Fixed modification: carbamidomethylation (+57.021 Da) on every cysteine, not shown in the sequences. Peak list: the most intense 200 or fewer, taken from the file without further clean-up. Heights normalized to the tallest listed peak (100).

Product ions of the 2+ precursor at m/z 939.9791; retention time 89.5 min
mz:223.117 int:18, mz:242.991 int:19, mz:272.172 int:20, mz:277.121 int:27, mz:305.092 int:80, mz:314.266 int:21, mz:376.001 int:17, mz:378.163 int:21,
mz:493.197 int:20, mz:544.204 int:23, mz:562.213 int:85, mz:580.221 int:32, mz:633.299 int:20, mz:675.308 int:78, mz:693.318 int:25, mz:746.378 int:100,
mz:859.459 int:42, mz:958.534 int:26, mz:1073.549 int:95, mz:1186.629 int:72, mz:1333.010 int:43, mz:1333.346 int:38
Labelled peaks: 272.172 -> y2 +PR, 746.378 -> y7, 859.459 -> y8 +L, 958.534 -> y9 +V, 1073.549 -> y10 +D, 1186.629 -> y11 +I, 277.121 -> b2 +[Formyl]-TF, 378.163 -> b3 +T, 493.197 -> b4 +D, 580.221 -> b5 +S, 693.318 -> b6 +L, 562.213 -> b5-H2O, 675.308 -> b6-H2O
Potential peptides:
  [Formyl]-TFTDSLIDVLASTNTPR (probable)
Modifications: formylation on the N-terminus
Calculated monoisotopic mass: 1877.9371 Da
Mass error: +3.5 ppm
Bonds covered: 10 of 16
Precursor neutral mass: 1877.944 Da
Residues the ladder does not order: T1-F2, A11-T15, P16-R17

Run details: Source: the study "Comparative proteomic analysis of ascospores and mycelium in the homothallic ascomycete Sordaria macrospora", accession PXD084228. Sampled organism(s): Sordaria macrospora. The sample: genotype: wild type; medium: SWG medium. The digestion used trypsin. Fragmentation by HCD; spectra measured on Q Exactive HF.